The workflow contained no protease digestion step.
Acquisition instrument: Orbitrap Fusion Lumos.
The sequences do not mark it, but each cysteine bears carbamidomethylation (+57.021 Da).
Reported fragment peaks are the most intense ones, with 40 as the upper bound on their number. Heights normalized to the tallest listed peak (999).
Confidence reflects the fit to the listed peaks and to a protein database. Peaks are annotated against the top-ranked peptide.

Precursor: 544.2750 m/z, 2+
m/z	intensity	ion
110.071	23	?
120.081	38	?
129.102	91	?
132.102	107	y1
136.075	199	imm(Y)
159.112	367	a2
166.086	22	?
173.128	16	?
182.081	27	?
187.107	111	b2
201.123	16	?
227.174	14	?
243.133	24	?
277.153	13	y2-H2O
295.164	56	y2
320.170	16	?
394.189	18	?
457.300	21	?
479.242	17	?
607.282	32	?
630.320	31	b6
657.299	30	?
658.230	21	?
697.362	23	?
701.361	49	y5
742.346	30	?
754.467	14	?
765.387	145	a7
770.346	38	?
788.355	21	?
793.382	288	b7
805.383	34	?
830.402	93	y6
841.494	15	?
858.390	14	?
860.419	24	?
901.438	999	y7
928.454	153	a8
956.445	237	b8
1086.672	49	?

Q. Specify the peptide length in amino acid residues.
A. 9 residues.

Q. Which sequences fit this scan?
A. SVAERSYYL
ID confidence: very strong, 99%

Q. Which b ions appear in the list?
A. b2, b6, b7 and b8.